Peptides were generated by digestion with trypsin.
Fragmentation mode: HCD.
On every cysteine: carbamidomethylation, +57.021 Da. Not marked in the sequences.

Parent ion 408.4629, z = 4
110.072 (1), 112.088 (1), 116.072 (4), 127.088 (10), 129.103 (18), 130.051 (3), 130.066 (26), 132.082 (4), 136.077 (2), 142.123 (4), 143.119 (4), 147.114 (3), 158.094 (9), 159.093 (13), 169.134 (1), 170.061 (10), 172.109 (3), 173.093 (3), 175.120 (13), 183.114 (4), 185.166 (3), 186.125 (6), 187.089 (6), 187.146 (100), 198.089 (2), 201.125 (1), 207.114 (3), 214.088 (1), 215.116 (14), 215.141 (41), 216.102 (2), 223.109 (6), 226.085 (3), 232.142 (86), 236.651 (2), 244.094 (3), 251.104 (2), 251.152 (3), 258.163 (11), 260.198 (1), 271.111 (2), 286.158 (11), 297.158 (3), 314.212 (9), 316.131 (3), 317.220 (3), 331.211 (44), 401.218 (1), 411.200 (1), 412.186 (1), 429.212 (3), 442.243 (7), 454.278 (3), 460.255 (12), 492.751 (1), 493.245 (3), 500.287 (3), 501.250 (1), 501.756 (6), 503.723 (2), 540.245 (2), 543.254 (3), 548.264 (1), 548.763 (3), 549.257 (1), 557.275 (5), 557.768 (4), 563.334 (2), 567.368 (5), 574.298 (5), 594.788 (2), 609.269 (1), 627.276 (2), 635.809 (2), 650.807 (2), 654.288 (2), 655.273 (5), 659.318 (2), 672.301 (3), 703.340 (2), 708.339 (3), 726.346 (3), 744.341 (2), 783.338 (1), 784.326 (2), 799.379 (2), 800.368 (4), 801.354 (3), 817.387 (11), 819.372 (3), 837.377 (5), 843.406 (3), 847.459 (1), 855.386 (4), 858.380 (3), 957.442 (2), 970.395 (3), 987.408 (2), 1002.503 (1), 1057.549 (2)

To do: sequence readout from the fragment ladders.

Taking the precursor at m/z 408.4629 with its charge of 4+, we get a neutral mass of 1629.822 Da.

y series | from C-terminus | start H2O + H+ (19.018):
y1 175.120: +156.102 = R
y2 232.142: +57.022 = G
y3 331.211: +99.069 = V
y4 460.255: +129.044 = E
y5 574.298: +114.043 = N
y6 703.340: +129.042 = E
y7 817.387: +114.047 = N
y9 1002.503: +185.116 = possibly G + K
From the last y ion to the whole peptide (MH+): 628.33 = residues not identified by this step

b series, read from the N-terminus, beginning at a proton (1.007):
b2 215.141: +214.134 = possibly L/I + T
b3 314.212: +99.071 = V
b4 500.287: +186.075 = W

The complement of y 1002.503 lies 129.05 from b 500.287: E

Putting the steps together: (214.134 Da)VWE(185.116 Da)NENEVGR. This is not a full sequence.

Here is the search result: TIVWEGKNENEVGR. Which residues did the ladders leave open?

Gap 214.134 -> TI (214.132)
Gap 185.116 -> GK (185.116)
Its calculated mass is 1629.811 Da, and the precursor gives 1629.822.

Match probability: 99%
Ions assigned: 187.146 a2 | 232.142 y2 | 331.211 y3 | 215.141 b2 | 215.116 y2-17 | 159.093 immonium W | 175.120 y1 | 460.255 y4 | 258.163 int. VW-28 | 286.158 int. VW | 817.387 y7 | 314.212 b3 | 158.094 y1-17 | 442.243 y4-18 | 186.125 int. GK | 501.756 y9(2+) | 557.275 y5-17 | 574.298 y5 | 557.768 y10-17(2+) | 429.212 int. EGKN | 244.094 int. NE | 500.287 b4 | 226.085 int. NE-18 | 316.131 int. WE | 493.245 y9-17(2+) | 703.340 y6 | 799.379 y7-18 | 659.318 y11(2+) | 112.088 immonium R-17 | 501.250 int. WEGK | 492.751 y9-18(2+) | 1002.503 y9